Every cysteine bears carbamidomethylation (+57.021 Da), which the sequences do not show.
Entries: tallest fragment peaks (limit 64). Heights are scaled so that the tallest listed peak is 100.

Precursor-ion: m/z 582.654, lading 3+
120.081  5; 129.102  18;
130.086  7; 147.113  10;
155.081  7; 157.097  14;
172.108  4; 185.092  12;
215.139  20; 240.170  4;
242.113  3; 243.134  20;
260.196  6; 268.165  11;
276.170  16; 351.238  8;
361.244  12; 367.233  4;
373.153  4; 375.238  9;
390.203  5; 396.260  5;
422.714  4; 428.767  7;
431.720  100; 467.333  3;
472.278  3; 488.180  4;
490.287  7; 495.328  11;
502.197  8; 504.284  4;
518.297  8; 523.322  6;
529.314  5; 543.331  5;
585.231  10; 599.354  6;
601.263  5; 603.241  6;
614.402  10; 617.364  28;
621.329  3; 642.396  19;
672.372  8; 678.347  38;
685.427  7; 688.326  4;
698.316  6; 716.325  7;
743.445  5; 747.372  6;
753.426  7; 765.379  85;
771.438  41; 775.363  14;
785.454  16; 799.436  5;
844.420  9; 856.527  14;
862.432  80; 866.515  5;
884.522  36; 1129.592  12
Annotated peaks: [(120.08, "Imm-F"), (129.10, "y1-H2O"), (130.09, "y1-NH3"), (147.11, "y1"), (155.08, "PG internal"), (157.10, "PS-CO internal"), (185.09, "PS internal"), (215.14, "a2"), (242.11, "PSG internal"), (243.13, "b2"), (260.20, "y2"), (268.17, "PGI internal"), (276.17, "FK internal"), (361.24, "y3"), (367.23, "VPGI internal"), (373.15, "PSGM internal"), (375.24, "FKV internal"), (390.20, "b3"), (422.71, "y8-H2O(2+)"), (431.72, "y8(2+)"), (472.28, "y4-H2O"), (490.29, "y4"), (502.20, "PSGME internal"), (504.28, "EFKV internal"), (518.30, "b4"), (599.35, "b5-H2O"), (603.24, "PSGMET internal"), (617.36, "b5"), (621.33, "y5"), (678.35, "y6"), (743.45, "a7"), (747.37, "y7-H2O"), (753.43, "b7-H2O"), (765.38, "y7"), (771.44, "b7"), (844.42, "y8-H2O"), (856.53, "a8"), (862.43, "y8"), (866.52, "b8-H2O"), (884.52, "b8"), (1129.59, "y11")]
What it could be:
* LEFKVPGIPSGMETLK - very strong, 99%
Mods: none; Molecular formula: C80H132N18O23S; Matched intensity: 80%; Protein's organism: Homo sapiens; Measured neutral mass: 1744.940 Da

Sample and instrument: The sample was taken from Homo sapiens. Fragment ions were generated by HCD.